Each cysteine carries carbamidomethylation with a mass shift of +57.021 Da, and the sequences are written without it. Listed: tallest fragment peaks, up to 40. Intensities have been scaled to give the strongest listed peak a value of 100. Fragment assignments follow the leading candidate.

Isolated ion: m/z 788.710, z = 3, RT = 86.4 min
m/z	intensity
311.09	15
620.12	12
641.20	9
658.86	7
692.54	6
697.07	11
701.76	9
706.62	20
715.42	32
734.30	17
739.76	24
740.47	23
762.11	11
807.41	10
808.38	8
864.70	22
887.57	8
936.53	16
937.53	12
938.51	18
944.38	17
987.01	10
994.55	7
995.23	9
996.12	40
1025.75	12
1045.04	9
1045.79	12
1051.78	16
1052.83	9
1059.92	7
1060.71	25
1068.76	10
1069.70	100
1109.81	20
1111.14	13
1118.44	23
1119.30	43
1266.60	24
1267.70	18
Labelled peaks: y14²⁺ 887.57, y15²⁺ 944.38, y16²⁺ 1025.75, y18²⁺ 1118.44, b6 692.54, b7 807.41, b8 936.53, b16²⁺ 994.55, b17²⁺ 1051.78, y17-H2O²⁺ 1059.92
Interpretation: KVSYLTDEPKFRFDFNNDE (very strong)
PTMs: none
Calculated monoisotopic mass: 2363.1070 Da
Explained intensity: 17%
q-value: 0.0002
From protein: Transaldolase (tal1, O42700)
Species: Schizosaccharomyces pombe
Precursor neutral mass: 2363.108 Da
Stretches of unproven order: V2-S3, P9-N16, D18-E19

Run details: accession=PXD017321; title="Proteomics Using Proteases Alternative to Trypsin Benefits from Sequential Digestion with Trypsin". The material is from Schizosaccharomyces pombe OY26. Sample details: strain: oy26; material: whole cell lysate; extract: in-gel digest with GluC. Digestion: Glu-C. Instrument = LTQ Orbitrap Elite; fragmentation = CID. Low-resolution MS/MS; allow 0.5 m/z on fragment masses.